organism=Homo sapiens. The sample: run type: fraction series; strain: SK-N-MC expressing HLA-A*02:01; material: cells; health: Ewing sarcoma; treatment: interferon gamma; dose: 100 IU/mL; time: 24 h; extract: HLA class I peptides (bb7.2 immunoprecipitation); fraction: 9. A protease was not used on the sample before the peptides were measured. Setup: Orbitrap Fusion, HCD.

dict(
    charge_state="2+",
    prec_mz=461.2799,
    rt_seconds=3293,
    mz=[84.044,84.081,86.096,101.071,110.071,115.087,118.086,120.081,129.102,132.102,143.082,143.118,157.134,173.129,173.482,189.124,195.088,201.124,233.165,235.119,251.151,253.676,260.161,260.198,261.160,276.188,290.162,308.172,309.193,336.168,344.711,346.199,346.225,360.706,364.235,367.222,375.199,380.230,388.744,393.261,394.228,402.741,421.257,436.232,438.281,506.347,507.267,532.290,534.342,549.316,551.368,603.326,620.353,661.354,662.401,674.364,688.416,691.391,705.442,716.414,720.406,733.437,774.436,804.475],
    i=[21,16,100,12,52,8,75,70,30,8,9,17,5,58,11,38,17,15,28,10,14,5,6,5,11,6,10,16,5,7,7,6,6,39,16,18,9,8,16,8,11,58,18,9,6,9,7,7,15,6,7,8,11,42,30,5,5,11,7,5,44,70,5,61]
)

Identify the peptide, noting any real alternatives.
LLHGLQAAV [99%]

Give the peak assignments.
86.096 = imm. L/I; 118.086 = y1; 733.437 = b7; 804.475 = b8; 402.741 = b8++; 110.071 = imm. H; 189.124 = y2; 662.401 = b6; 84.044 = imm. Q-NH3; 367.222 = b7++; 421.257 = b4; 195.088 = internal HG; 308.172 = internal LHG; 364.235 = b3; 534.342 = b5; 251.151 = internal LH; 101.071 = imm. Q; 394.228 = b8-NH3++; 506.347 = a5; 143.082 = internal AA; 436.232 = internal HGLQ; 393.261 = a4; 115.087 = internal AA-CO; 705.442 = a7; 346.225 = b3-H2O; 260.161 = y3; 716.414 = b7-NH3